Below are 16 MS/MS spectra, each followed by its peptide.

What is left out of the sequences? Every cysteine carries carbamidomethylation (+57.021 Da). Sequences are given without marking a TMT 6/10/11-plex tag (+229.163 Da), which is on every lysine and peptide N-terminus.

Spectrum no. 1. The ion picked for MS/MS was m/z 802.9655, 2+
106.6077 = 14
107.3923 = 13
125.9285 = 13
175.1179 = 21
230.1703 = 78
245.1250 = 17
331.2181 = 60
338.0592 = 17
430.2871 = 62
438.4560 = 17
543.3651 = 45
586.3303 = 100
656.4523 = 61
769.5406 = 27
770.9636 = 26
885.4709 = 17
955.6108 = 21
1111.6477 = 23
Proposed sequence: TVLLLADQM[Oxidation]ISR
Confidence: 99%
Modified residues: oxidation on M9 | Explained intensity: 86% | Cleavages seen: 7 of 11 | Measured neutral mass: 1603.916 Da
Fragment ions:
mz,ion
175.1179,y1
230.1703,intact tag
245.1250,y2-NH3
331.2181,b1
430.2871,b2
543.3651,b3
586.3303,y5-CH4SO
656.4523,b4
769.5406,b5
770.9636,parent-CH4SO^2
955.6108,b7
1111.6477,y10-CH4SO

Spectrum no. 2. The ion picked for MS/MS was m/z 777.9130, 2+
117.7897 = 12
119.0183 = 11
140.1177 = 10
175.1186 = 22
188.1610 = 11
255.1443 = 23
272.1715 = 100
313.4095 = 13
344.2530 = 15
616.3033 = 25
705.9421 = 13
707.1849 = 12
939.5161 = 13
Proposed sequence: RAAQAPDGASEPR
Confidence: 90%
Modified residues: only the fixed ones | Explained intensity: 66% | Cleavages seen: 3 of 12 | Measured neutral mass: 1553.811 Da
Fragment ions:
mz,ion
175.1186,y1
255.1443,y2-NH3
272.1715,y2
616.3033,y6
939.5161,b7

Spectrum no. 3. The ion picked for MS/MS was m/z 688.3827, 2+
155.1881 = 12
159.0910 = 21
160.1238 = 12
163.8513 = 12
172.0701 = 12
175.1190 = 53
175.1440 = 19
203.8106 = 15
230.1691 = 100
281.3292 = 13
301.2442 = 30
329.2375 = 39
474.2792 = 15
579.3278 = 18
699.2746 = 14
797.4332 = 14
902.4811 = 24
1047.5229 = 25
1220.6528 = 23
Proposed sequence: VYSPPEWIR
Confidence: 95%
Modified residues: only the fixed ones | Explained intensity: 72% | Cleavages seen: 4 of 8 | Measured neutral mass: 1374.751 Da
Fragment ions:
mz,ion
159.0910,imm. W
175.1190,y1
230.1691,intact tag
301.2442,a1
329.2375,b1
474.2792,y3
579.3278,b3
797.4332,y6
902.4811,b6
1047.5229,y8

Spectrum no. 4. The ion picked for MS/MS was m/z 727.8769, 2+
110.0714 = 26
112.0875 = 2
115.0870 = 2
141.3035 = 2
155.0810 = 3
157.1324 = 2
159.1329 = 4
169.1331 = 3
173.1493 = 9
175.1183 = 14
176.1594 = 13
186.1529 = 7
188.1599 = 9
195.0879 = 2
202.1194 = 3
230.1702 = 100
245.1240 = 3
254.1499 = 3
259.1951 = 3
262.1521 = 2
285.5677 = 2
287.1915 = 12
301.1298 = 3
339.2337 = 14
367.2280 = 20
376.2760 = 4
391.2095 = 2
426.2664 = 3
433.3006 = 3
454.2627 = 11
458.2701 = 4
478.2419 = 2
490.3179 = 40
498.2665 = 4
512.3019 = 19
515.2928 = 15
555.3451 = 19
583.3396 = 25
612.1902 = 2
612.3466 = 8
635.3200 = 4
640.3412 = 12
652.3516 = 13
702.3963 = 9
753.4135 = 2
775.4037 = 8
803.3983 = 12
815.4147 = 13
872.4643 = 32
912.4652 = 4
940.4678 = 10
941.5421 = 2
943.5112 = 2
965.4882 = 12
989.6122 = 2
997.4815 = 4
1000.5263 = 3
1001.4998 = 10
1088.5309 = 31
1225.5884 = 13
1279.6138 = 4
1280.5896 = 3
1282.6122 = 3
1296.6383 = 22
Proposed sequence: HSWYHGPVSR
Confidence: 99%
Modified residues: only the fixed ones | Explained intensity: 54% | Cleavages seen: 8 of 9 | Measured neutral mass: 1453.739 Da
Fragment ions:
mz,ion
110.0714,imm. H
112.0875,imm. R-NH3
175.1183,y1
230.1702,intact tag
245.1240,y2-NH3
254.1499,GPV internal
262.1521,y2
339.2337,a1
367.2280,b1
391.2095,HGPV internal
426.2664,a2
454.2627,b2
458.2701,y4
498.2665,y5-NH3
515.2928,y5
612.3466,a3
635.3200,y6-NH3
640.3412,b3
652.3516,y6
775.4037,a4
803.3983,b4
815.4147,y7
912.4652,a5
940.4678,b5
997.4815,b6
1001.4998,y8
1088.5309,y9

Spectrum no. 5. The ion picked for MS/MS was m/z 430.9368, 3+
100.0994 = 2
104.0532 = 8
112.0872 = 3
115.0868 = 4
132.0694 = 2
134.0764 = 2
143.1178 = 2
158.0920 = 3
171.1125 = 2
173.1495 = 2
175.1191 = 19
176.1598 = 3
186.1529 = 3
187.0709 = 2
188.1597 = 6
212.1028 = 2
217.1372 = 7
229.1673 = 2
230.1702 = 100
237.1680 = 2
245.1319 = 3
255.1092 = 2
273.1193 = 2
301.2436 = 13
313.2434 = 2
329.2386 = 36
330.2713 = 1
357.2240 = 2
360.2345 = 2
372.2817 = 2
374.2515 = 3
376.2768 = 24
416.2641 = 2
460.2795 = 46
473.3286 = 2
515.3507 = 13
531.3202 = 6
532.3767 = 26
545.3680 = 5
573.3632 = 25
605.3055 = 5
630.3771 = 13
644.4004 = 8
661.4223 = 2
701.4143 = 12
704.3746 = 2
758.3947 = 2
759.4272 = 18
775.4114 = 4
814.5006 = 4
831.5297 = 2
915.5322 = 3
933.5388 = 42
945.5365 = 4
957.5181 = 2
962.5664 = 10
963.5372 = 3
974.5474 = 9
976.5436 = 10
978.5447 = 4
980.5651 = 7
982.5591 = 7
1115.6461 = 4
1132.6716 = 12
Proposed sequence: VMLADRK
Confidence: 98%
Modified residues: only the fixed ones | Explained intensity: 66% | Cleavages seen: 6 of 6 | Measured neutral mass: 1289.789 Da
Fragment ions:
mz,ion
104.0532,imm. M
112.0872,imm. R-NH3
187.0709,AD internal
217.1372,ML-CO internal
230.1702,intact tag
245.1319,ML internal
301.2436,a1
329.2386,b1
376.2768,y1
416.2641,y5^2
460.2795,b2
515.3507,y2-NH3
532.3767,y2
545.3680,a3
573.3632,b3
630.3771,y3-NH3
644.4004,b4
701.4143,y4-NH3
759.4272,b5
814.5006,y5-NH3
831.5297,y5
915.5322,b6
945.5365,y6-NH3
962.5664,y6

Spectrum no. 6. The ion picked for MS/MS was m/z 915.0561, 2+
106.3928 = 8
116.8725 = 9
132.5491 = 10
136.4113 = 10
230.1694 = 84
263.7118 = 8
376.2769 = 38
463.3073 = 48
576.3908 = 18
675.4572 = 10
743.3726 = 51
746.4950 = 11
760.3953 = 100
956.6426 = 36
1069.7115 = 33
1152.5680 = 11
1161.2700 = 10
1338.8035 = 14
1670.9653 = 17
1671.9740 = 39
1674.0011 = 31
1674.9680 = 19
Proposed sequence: CRVDLPLAVLSK
Confidence: 99%
Modified residues: only the fixed ones | Explained intensity: 70% | Cleavages seen: 7 of 11 | Measured neutral mass: 1828.098 Da
Fragment ions:
mz,ion
230.1694,intact tag
376.2769,y1
463.3073,y2
576.3908,y3
675.4572,y4
743.3726,b4-NH3
746.4950,y5
760.3953,b4
956.6426,y7
1069.7115,y8

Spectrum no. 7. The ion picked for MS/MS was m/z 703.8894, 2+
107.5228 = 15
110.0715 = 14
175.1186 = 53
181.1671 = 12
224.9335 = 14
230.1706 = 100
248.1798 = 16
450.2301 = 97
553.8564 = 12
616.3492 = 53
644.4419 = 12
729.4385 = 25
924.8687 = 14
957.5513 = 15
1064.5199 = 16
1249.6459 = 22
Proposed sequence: LGSEIIDSSTR
Confidence: 99%
Modified residues: only the fixed ones | Explained intensity: 73% | Cleavages seen: 5 of 10 | Measured neutral mass: 1405.764 Da
Fragment ions:
mz,ion
175.1186,y1
230.1706,intact tag
450.2301,y4
616.3492,b4
729.4385,b5
957.5513,b7
1064.5199,y10

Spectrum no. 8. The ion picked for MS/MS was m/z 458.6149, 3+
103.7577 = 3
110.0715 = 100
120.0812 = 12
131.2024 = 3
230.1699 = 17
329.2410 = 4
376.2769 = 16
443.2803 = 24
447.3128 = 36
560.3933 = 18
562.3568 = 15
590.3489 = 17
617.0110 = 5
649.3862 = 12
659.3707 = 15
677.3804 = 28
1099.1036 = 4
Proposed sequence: VNFSHLAK
Confidence: 99%
Modified residues: only the fixed ones | Explained intensity: 96% | Cleavages seen: 7 of 7 | Measured neutral mass: 1372.823 Da
Fragment ions:
mz,ion
110.0715,imm. H
120.0812,imm. F
230.1699,intact tag
329.2410,b1
376.2769,y1
443.2803,b2
447.3128,y2
560.3933,y3
562.3568,a3
590.3489,b3
649.3862,a4
659.3707,b4-H2O
677.3804,b4

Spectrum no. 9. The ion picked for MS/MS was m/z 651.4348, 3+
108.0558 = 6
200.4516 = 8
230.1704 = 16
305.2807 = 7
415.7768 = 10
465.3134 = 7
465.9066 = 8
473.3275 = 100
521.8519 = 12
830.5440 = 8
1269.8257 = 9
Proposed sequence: KSGVVLLNPIPK
Confidence: 90%
Modified residues: only the fixed ones | Explained intensity: 85% | Cleavages seen: 5 of 11 | Measured neutral mass: 1951.283 Da
Fragment ions:
mz,ion
230.1704,intact tag
415.7768,b4^2
465.3134,b5^2
473.3275,y2
521.8519,b6^2
830.5440,b4
1269.8257,b8

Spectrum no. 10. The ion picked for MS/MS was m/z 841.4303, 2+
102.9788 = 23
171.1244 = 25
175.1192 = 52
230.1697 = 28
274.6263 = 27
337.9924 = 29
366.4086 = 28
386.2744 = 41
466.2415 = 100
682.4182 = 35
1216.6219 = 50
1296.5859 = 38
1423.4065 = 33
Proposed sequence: RELALECDYQR
Confidence: 90%
Modified residues: only the fixed ones | Explained intensity: 61% | Cleavages seen: 3 of 10 | Measured neutral mass: 1680.846 Da
Fragment ions:
mz,ion
175.1192,y1
230.1697,intact tag
386.2744,b1
466.2415,y3
1216.6219,b8
1296.5859,y10

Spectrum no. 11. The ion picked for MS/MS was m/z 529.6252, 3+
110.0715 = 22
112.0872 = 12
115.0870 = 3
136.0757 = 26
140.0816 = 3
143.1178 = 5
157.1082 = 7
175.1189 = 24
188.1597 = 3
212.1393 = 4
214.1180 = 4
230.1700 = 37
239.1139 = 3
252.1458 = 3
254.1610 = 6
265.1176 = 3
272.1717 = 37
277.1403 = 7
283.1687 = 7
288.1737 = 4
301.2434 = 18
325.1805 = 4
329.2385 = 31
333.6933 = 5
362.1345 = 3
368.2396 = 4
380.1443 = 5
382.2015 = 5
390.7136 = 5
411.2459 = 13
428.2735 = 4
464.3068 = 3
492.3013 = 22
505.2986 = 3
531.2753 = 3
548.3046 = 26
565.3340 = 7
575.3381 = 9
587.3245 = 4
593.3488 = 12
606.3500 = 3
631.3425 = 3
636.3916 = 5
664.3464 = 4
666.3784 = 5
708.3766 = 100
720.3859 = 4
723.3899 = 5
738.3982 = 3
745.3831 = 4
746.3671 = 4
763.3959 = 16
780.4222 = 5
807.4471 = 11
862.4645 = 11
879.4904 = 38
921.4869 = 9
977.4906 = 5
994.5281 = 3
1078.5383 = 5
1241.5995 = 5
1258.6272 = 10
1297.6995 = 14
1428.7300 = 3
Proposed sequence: VYTDVNTHRPR
Confidence: 99%
Modified residues: only the fixed ones | Explained intensity: 85% | Cleavages seen: 10 of 10 | Measured neutral mass: 1585.854 Da
Fragment ions:
mz,ion
110.0715,imm. H
112.0872,imm. R-NH3
136.0757,imm. Y
157.1082,y1-H2O
175.1189,y1
214.1180,VN internal
230.1700,intact tag
239.1139,TH internal
254.1610,y2-H2O
265.1176,YT internal
272.1717,y2
283.1687,y4^2
301.2434,a1
325.1805,y5-NH3^2
329.2385,b1
333.6933,y5^2
362.1345,YTD-H2O internal
380.1443,YTD internal
382.2015,y6-NH3^2
390.7136,y6^2
411.2459,y3-NH3
428.2735,y3
464.3068,a2
492.3013,b2
548.3046,y4-NH3
565.3340,y4
575.3381,b3-H2O
593.3488,b3
666.3784,y5
708.3766,b4
763.3959,y6-NH3
780.4222,y6
807.4471,b5
862.4645,y7-NH3
879.4904,y7
921.4869,b6
977.4906,y8-NH3
1078.5383,y9-NH3
1241.5995,y10-NH3
1258.6272,y10

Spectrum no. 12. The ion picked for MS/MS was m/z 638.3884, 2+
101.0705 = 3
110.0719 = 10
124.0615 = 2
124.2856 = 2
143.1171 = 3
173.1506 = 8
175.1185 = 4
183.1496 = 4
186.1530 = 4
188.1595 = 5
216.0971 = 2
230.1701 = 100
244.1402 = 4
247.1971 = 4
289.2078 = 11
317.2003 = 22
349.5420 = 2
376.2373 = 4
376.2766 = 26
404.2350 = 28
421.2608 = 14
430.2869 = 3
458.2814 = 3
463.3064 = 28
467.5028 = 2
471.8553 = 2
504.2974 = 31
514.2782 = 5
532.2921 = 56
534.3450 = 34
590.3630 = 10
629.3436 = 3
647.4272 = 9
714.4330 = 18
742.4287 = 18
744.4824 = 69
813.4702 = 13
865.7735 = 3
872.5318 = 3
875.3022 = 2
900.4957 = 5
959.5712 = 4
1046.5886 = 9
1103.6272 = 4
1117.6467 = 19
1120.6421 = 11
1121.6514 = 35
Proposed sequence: SSQPLASK
Confidence: 99%
Modified residues: only the fixed ones | Explained intensity: 74% | Cleavages seen: 7 of 7 | Measured neutral mass: 1274.762 Da
Fragment ions:
mz,ion
101.0705,imm. Q
216.0971,SQ internal
230.1701,intact tag
289.2078,a1
317.2003,b1
376.2373,a2
376.2766,y1
404.2350,b2
463.3064,y2
504.2974,a3
514.2782,b3-H2O
532.2921,b3
534.3450,y3
629.3436,b4
647.4272,y4
714.4330,a5
742.4287,b5
744.4824,y5
813.4702,b6
872.5318,y6
900.4957,b7
959.5712,y7

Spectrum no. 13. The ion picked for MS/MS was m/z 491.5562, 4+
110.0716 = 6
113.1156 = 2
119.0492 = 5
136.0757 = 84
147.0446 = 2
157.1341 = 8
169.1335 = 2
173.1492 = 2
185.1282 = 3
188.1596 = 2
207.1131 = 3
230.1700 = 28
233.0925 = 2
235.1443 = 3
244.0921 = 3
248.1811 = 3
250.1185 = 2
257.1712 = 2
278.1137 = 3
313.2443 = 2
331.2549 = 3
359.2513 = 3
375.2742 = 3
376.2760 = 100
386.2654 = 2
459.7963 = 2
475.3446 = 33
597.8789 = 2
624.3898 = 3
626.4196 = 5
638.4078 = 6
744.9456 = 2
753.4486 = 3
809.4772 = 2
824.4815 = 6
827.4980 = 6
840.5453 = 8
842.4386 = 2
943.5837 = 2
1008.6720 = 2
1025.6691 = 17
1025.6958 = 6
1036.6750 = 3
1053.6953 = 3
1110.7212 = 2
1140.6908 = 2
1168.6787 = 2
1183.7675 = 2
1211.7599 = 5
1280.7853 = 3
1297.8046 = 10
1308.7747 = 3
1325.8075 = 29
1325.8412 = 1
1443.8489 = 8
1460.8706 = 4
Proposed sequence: RKNPVTGNYVK
Confidence: 99%
Modified residues: only the fixed ones | Explained intensity: 73% | Cleavages seen: 6 of 10 | Measured neutral mass: 1962.196 Da
Fragment ions:
mz,ion
136.0757,imm. Y
230.1700,intact tag
250.1185,NY-CO internal
278.1137,NY internal
359.2513,y1-NH3
376.2760,y1
475.3446,y2
638.4078,y3
744.9456,b9^2
809.4772,y5
840.5453,b3-NH3
1025.6958,a5
1036.6750,b5-NH3
1053.6953,b5
1183.7675,a7
1211.7599,b7
1297.8046,a8
1308.7747,b8-NH3
1325.8075,b8

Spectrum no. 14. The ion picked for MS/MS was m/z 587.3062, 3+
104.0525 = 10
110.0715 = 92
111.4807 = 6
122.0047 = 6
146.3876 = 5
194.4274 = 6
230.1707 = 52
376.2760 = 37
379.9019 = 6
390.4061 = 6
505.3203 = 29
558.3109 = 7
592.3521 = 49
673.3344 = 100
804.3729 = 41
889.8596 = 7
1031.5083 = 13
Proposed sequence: EAQDMLNHSEK
Confidence: 99%
Modified residues: only the fixed ones | Explained intensity: 91% | Cleavages seen: 7 of 10 | Measured neutral mass: 1758.897 Da
Fragment ions:
mz,ion
104.0525,imm. M
110.0715,imm. H
230.1707,intact tag
376.2760,y1
505.3203,y2
558.3109,b3
592.3521,y3
673.3344,b4
804.3729,b5
1031.5083,b7

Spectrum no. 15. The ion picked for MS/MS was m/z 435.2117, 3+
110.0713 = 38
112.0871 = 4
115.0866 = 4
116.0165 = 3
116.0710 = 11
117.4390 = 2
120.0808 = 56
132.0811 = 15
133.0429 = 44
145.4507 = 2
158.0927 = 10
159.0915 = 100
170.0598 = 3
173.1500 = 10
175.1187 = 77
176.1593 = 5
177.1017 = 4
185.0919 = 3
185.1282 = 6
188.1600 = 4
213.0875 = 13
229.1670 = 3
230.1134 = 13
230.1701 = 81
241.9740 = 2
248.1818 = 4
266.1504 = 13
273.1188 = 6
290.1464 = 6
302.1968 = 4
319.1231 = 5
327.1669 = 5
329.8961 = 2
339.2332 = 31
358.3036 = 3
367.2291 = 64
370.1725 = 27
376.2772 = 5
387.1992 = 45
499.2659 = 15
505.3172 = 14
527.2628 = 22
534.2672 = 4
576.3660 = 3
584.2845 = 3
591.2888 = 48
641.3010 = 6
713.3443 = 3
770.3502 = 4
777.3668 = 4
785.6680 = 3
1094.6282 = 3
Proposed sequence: HCWGFPDR
Confidence: 99%
Modified residues: only the fixed ones | Explained intensity: 81% | Cleavages seen: 7 of 7 | Measured neutral mass: 1302.613 Da
Fragment ions:
mz,ion
110.0713,imm. H
112.0871,imm. R-NH3
120.0808,imm. F
133.0429,imm. C(cam)
158.0927,y1-NH3
159.0915,imm. W
175.1187,y1
185.0919,PD-CO internal
213.0875,PD internal
230.1701,intact tag
273.1188,y2-NH3
290.1464,y2
339.2332,a1
367.2291,b1
370.1725,y3-NH3
387.1992,y3
499.2659,a2
527.2628,b2
534.2672,y4
591.2888,y5
713.3443,b3
777.3668,y6

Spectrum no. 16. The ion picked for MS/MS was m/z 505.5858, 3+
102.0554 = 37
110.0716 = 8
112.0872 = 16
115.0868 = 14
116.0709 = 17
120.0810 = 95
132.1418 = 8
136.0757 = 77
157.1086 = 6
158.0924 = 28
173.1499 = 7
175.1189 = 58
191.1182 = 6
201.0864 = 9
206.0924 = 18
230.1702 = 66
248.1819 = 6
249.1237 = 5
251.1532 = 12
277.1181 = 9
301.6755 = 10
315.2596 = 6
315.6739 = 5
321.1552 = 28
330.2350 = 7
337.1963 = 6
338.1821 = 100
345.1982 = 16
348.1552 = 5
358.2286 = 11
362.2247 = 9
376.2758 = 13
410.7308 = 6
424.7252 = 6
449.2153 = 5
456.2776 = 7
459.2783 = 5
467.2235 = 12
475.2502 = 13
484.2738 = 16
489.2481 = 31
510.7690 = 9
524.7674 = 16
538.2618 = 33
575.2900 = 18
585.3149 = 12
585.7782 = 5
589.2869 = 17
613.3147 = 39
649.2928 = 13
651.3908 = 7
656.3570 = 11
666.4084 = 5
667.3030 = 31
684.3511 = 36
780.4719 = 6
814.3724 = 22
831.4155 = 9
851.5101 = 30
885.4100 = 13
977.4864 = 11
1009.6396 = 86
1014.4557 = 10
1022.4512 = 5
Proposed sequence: DREAFEAEYR
Confidence: 99%
Modified residues: only the fixed ones | Explained intensity: 71% | Cleavages seen: 9 of 9 | Measured neutral mass: 1513.736 Da
Fragment ions:
mz,ion
102.0554,imm. E
112.0872,imm. R-NH3
120.0810,imm. F
136.0757,imm. Y
157.1086,y1-H2O
158.0924,y1-NH3
175.1189,y1
201.0864,EA internal
230.1702,intact tag
249.1237,FE-CO internal
251.1532,b2^2
277.1181,FE internal
315.6739,b3^2
321.1552,y2-NH3
338.1821,y2
345.1982,b1
348.1552,EAF internal
424.7252,b5^2
449.2153,y3-H2O
467.2235,y3
484.2738,b2-NH3
489.2481,b6^2
524.7674,b7^2
538.2618,y4
585.7782,y9^2
589.2869,b8^2
613.3147,b3-NH3
649.2928,y5-H2O
667.3030,y5
684.3511,b4-NH3
814.3724,y6
831.4155,b5-NH3
885.4100,y7
977.4864,b6
1014.4557,y8

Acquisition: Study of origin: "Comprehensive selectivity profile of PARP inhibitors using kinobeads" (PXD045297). Sampled organism(s): Homo sapiens. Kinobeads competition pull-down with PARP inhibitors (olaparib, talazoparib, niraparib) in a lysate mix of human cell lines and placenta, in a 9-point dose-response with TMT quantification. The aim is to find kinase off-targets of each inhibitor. The protein sample was treated with trypsin for digestion.